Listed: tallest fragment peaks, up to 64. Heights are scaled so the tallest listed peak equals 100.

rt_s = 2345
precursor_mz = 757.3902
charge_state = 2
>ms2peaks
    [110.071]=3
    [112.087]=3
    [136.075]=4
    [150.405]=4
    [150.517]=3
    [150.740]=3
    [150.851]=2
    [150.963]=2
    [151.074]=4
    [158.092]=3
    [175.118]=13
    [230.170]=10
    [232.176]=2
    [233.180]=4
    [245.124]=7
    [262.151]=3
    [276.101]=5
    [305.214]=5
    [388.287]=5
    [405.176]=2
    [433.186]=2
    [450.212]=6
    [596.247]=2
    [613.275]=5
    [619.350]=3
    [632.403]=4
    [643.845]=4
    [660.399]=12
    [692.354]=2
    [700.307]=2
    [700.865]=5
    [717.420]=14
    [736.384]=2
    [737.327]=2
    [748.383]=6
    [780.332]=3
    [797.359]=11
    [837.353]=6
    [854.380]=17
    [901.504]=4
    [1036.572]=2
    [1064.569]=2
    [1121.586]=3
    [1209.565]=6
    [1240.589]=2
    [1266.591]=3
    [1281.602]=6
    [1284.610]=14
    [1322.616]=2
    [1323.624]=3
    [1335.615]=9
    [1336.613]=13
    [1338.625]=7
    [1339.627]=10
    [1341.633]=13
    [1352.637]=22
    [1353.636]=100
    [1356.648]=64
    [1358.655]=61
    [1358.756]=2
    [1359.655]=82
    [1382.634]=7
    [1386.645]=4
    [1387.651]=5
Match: [Acetyl]-ANK[TMTpro]GPSYGMSR - 99%
PTMs: acetylation on the N-terminus and a TMTpro tag on K3 | Bond coverage: 10 of 10 | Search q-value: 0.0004 | From protein: Transgelin (TAGLN, Q01995) | Location: 2-12 | Neutral mass: 1512.766 Da | Residues whose order the peaks leave open: none
Identified fragments: 175.118 -> y1; 262.151 -> y2; 450.212 -> y4; 613.275 -> y5; 700.307 -> y6; 797.359 -> y7; 854.380 -> y8; 643.845 -> y9 2+; 700.865 -> y10 2+; 660.399 -> b3; 717.420 -> b4; 901.504 -> b6; 1064.569 -> b7; 1121.586 -> b8; 158.092 -> y1-NH3; 245.124 -> y2-NH3; 433.186 -> y4-NH3; 596.247 -> y5-NH3; 780.332 -> y7-NH3; 837.353 -> y8-NH3; 692.354 -> y10-NH3 2+; 632.403 -> a3; 1036.572 -> a7; 748.383 -> precursor-H2O 2+; 276.101 -> int(GMS); 405.176 -> int(GPSY); 112.087 -> imm(R-NH3); 136.075 -> imm(Y); 305.214 -> tag ion

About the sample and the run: The sample comes from Homo sapiens. Protein cleavage by trypsin. Precursors were fragmented using HCD; instrument: Orbitrap Exploris 480.